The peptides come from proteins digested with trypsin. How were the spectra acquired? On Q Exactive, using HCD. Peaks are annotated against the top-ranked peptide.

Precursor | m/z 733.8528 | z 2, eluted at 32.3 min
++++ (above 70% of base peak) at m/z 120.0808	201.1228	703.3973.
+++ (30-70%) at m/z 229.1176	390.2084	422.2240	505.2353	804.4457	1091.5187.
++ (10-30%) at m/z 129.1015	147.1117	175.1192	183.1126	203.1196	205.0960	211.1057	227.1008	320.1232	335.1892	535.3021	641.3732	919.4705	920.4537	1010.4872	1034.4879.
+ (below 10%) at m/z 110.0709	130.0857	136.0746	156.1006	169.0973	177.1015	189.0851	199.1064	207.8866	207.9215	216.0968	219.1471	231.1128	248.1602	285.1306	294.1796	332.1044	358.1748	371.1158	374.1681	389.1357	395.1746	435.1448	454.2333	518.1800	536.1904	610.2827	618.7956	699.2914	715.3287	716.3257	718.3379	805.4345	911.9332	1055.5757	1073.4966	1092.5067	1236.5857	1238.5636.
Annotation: immonium F at 120.0808; y1-H2O at 129.1015; y1-NH3 at 130.0857; y1 at 147.1117; int(PA) at 169.0973; int(FG-CO) at 177.1015; int(ST) at 189.0851; int(TP) at 199.1064; a2 at 201.1228; int(FG) at 205.0960; b2-H2O at 211.1057; b2 at 229.1176; y2 at 248.1602; int(FGD) at 320.1232; y3 at 335.1892; b3-H2O at 358.1748; y4 at 422.2240; y5 at 535.3021; y7 at 703.3973; y8 at 804.4457; y9 at 919.4705; y10 at 1034.4879; y11-H2O at 1073.4966; y11 at 1091.5187
Suggested sequence: EVFGDN[Deamidated]TPAISSTK [99%]
Mods: deamidation on N6; Chemical formula: C63H99N15O25; Calculated monoisotopic mass: 1465.6937 Da; Share of listed intensity explained: 62%; Precursor neutral mass: 1465.691 Da